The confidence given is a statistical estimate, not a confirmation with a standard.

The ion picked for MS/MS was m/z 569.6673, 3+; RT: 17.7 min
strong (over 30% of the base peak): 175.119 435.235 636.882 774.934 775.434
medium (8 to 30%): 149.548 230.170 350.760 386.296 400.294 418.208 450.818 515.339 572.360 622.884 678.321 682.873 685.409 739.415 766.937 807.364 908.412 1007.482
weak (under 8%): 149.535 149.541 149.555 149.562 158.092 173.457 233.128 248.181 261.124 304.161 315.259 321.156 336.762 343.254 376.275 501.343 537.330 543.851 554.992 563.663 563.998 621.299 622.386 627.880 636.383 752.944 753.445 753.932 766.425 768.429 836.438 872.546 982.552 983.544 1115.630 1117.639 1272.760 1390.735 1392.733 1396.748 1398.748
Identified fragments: 158.092 y1-NH3, 175.119 y1, 230.170 intact tag, 233.128 int(PY-CO), 261.124 int(PY), 315.259 a1, 321.156 y2-NH3, 343.254 b1, 350.760 b2++, 400.294 b3++, 418.208 y3-NH3, 435.235 y3, 450.818 b4++, 515.339 b5++, 543.851 b6++, 563.663 prec-H2O+++, 563.998 prec-H2O+++ isotope, 572.360 b7++, 621.299 y5, 627.880 b8-H2O++, 636.882 b8++, 678.321 y6, 682.873 y10++, 685.409 b9++, 766.937 b10++, 807.364 y7, 908.412 y8, 1007.482 y9, 1272.760 b8
Best hit: [+229.1629]-LK[+229.1629]VTEGGEPYR
Probability: 99%
Modifications: a TMT 6/10/11-plex tag on the N-terminus and a TMT 6/10/11-plex tag on K2 | Chemical formula: C71[13C]8H129N17[15N]2O22 | Precursor error: +1.9 ppm | Explained intensity: 58% | Backbone bonds with an ion: 10 of 10 | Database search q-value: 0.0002 | Source protein: Neutral alpha-glucosidase AB (GANAB, Q14697) | Residues: 268-278 | Taxon: Homo sapiens | Observed mass: 1705.980 Da

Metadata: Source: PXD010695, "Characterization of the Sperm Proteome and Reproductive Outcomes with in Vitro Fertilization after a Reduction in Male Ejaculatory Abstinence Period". The specimen is from Homo sapiens. Recorded for this sample: material: sperm from semen; clinical group: normal. Peptides were generated by digestion with trypsin. Acquired on Orbitrap Fusion with HCD.